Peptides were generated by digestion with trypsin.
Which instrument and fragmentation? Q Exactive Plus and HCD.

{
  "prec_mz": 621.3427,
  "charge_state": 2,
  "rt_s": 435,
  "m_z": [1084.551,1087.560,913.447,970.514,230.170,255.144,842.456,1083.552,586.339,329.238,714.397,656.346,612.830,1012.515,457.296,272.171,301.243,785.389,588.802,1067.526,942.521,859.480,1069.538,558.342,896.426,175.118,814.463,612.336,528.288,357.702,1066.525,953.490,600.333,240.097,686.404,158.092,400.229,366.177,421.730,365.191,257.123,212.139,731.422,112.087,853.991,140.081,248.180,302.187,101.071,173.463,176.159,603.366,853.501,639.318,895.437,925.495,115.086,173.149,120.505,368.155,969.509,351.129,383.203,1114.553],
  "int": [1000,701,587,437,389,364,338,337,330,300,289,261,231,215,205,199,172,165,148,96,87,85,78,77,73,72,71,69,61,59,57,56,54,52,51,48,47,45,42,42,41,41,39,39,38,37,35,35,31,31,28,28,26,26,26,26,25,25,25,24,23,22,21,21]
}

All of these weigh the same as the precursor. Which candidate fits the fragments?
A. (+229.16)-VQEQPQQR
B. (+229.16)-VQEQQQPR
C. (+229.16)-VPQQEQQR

B fits best. Matched b and y fragment ions: 9 for A, 13 for B and 3 for C.

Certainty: firm
Peak annotations:
| m/z | ion |
|---|---|
| 913.447 | y7 |
| 970.514 | b6 |
| 230.170 | whole tag |
| 255.144 | y2-NH3 |
| 842.456 | b5 |
| 586.339 | b3 |
| 329.238 | b1 |
| 714.397 | b4 |
| 656.346 | y5 |
| 612.830 | precursor-NH3^2+ |
| 457.296 | b2 |
| 272.171 | y2 |
| 301.243 | a1 |
| 785.389 | y6 |
| 942.521 | a6 |
| 558.342 | a3 |
| 896.426 | y7-NH3 |
| 175.118 | y1 |
| 814.463 | a5 |
| 612.336 | precursor-H2O^2+ |
| 528.288 | y4 |
| 953.490 | b6-NH3 |
| 686.404 | a4 |
| 158.092 | y1-NH3 |
| 400.229 | y3 |
| 257.123 | int QQ |
| 112.087 | immonium R-NH3 |
| 101.071 | immonium Q |
| 639.318 | y5-NH3 |
| 895.437 | y7-H2O |
| 383.203 | y3-NH3 |